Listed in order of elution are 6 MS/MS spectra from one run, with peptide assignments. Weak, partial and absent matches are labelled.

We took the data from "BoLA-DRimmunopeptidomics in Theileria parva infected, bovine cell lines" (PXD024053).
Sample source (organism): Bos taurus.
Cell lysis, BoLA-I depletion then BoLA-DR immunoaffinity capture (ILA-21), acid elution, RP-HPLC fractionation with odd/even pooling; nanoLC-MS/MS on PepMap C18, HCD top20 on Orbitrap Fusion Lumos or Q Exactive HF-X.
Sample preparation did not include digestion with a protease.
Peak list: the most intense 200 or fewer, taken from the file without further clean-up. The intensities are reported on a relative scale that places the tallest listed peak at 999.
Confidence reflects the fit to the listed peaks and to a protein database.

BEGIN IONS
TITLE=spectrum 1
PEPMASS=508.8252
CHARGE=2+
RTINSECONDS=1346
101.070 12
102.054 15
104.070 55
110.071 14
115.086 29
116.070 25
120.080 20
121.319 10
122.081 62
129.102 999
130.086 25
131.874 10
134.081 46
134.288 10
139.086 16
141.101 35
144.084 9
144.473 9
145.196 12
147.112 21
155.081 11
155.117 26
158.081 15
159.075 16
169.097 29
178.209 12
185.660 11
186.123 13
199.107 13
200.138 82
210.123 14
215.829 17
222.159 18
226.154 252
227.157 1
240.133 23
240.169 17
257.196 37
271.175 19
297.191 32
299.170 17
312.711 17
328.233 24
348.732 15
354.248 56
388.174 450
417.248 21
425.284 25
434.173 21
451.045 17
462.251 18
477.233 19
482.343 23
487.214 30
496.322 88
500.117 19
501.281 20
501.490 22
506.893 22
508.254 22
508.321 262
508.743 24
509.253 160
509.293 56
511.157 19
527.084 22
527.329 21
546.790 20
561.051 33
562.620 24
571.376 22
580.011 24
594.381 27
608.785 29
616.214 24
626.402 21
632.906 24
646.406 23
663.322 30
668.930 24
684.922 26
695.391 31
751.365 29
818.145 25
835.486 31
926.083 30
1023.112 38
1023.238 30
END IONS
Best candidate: unidentified

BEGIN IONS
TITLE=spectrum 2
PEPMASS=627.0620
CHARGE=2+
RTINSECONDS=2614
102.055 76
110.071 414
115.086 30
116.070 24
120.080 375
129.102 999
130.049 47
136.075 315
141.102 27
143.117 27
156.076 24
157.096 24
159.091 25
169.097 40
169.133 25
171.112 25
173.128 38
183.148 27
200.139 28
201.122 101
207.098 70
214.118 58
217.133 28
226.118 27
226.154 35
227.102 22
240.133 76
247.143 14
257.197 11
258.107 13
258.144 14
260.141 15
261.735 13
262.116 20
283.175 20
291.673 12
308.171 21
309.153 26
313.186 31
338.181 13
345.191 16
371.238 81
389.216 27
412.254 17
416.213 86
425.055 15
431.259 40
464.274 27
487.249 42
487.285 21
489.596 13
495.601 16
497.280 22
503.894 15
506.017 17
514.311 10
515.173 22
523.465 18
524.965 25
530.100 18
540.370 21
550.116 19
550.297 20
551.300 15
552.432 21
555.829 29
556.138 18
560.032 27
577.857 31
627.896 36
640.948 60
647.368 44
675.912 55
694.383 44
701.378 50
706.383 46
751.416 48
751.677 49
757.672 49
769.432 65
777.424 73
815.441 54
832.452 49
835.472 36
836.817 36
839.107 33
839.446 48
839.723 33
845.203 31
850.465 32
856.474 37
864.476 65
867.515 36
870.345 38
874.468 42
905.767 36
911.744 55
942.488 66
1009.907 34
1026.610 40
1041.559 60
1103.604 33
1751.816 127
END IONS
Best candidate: no confident match

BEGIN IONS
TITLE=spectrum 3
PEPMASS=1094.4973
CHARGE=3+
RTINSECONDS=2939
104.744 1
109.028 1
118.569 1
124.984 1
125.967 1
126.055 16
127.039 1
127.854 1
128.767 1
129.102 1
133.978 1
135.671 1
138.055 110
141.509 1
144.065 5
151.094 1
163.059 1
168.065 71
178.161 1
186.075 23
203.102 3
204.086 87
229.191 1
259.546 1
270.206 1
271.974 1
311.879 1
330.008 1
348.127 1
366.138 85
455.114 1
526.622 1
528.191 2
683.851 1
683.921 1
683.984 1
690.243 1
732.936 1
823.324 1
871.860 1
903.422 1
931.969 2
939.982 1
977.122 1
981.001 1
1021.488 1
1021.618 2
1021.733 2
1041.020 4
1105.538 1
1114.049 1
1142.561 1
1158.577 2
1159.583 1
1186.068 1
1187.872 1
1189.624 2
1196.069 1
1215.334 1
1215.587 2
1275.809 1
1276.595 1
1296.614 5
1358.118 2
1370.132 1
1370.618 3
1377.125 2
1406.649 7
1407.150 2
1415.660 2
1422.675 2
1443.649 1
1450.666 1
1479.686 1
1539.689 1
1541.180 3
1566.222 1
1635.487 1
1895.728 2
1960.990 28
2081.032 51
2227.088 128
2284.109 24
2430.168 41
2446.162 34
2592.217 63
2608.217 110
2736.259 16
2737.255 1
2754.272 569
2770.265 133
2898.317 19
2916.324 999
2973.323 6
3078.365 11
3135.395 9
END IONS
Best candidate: no reliable match

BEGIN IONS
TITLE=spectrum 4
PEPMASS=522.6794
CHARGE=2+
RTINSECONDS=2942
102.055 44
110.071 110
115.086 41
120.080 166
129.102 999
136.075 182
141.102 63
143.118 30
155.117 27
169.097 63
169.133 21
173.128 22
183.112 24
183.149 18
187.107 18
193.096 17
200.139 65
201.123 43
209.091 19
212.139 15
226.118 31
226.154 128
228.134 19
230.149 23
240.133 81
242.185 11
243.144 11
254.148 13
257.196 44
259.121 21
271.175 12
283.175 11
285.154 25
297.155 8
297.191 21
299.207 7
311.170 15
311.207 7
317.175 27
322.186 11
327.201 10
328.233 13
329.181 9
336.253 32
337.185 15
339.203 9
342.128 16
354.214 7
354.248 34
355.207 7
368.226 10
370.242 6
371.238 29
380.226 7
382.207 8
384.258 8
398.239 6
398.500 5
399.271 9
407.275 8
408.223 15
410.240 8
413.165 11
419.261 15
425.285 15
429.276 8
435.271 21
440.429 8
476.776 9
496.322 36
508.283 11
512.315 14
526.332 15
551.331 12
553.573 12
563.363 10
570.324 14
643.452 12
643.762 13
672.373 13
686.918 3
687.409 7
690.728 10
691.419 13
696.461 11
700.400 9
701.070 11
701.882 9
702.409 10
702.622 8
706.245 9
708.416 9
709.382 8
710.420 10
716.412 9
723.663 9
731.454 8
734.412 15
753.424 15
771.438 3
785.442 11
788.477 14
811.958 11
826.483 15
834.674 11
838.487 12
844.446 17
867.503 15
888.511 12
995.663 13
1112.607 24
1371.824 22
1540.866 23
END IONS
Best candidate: unassigned

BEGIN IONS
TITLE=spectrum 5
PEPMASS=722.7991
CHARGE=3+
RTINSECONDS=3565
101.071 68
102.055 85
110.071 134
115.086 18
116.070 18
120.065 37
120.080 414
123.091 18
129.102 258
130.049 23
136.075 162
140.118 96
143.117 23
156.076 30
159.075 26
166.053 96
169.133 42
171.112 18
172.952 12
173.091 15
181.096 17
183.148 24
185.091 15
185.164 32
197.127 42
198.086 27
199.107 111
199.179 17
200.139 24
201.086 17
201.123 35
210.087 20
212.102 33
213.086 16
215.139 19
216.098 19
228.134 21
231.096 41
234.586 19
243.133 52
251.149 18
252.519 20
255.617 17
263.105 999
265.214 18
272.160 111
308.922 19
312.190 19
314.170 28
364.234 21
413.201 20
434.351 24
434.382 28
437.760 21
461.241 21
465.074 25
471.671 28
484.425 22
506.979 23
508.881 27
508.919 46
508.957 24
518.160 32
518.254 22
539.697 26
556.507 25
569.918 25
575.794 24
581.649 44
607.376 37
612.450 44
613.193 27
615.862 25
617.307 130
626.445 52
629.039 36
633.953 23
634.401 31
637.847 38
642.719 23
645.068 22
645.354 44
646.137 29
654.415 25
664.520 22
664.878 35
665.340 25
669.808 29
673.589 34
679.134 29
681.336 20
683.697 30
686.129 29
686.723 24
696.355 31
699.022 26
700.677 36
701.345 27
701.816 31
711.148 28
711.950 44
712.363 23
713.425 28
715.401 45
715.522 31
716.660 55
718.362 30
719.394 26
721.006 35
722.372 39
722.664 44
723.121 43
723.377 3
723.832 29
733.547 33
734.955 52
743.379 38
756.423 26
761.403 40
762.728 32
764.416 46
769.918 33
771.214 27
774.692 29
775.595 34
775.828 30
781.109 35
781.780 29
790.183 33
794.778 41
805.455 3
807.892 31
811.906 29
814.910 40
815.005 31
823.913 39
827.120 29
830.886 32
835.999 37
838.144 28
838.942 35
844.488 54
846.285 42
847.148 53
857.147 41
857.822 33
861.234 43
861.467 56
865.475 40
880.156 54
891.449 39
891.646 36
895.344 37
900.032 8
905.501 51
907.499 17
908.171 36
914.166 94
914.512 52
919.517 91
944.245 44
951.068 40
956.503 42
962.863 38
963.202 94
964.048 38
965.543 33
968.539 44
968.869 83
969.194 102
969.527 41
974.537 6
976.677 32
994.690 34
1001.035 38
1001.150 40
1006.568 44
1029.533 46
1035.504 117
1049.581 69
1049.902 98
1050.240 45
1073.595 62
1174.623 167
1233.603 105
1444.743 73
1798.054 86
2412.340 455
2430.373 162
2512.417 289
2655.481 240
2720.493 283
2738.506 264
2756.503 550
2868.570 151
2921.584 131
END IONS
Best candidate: unidentified

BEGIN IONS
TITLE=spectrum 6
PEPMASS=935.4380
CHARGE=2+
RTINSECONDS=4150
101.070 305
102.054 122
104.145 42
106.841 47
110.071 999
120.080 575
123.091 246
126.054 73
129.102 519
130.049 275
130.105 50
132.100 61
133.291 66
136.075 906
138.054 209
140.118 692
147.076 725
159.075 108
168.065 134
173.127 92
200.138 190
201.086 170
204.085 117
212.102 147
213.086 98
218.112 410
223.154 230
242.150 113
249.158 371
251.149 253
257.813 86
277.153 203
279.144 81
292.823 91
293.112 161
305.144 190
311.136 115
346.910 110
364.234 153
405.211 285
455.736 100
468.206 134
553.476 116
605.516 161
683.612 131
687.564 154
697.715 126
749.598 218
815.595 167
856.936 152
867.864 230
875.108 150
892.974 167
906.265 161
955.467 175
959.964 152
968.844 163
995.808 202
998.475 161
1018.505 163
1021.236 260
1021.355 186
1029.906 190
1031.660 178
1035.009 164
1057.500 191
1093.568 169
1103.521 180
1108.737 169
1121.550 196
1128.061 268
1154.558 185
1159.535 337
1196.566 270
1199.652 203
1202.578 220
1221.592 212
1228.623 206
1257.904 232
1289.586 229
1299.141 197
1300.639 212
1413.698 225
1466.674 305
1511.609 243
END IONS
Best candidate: YIQYEAFKDMLYSAQ
How sure: 95%
PTMs: none
Cleavages seen: 7 of 14
Annotation:
ion	m/z
immonium Q	101.070
immonium E	102.054
immonium F	120.080
y1-NH3	130.049
immonium Y	136.075
y1	147.076
y2-NH3	201.086
y2	218.112
a2	249.158
b2	277.153
y3	305.144
b3	405.211
y4	468.206
b10	1289.586